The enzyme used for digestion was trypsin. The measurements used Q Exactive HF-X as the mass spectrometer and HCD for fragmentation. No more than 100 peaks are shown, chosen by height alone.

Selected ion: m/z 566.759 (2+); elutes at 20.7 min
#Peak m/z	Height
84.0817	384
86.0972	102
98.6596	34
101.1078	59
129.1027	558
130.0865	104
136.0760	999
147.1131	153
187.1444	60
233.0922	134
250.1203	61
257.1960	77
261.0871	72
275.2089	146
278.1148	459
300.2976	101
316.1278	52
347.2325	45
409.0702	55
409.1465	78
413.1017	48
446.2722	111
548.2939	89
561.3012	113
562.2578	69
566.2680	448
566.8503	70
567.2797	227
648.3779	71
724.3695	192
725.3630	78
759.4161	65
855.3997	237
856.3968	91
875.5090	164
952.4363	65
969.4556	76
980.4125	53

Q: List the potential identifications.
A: YNMYDGNKK (0.99)

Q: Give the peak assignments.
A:
136.0760  imm Y
129.1027  y1-H2O
278.1148  b2
84.0817  imm K-NH3
855.3997  y7
724.3695  y6
147.1131  y1
275.2089  y2
561.3012  y5
446.2722  y4
130.0865  y1-NH3
856.3968  y7+i
409.1465  b3
257.1960  y2-H2O
969.4556  y8
261.0871  b2-NH3
952.4363  y8-NH3
250.1203  a2
101.1078  imm K

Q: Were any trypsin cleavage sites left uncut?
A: Cleavage was missed after K8, for a total of 1.

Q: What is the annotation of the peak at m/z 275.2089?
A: The peak at m/z 275.2089 belongs to y2, i.e. the last 2 residues (KK), charge 1+.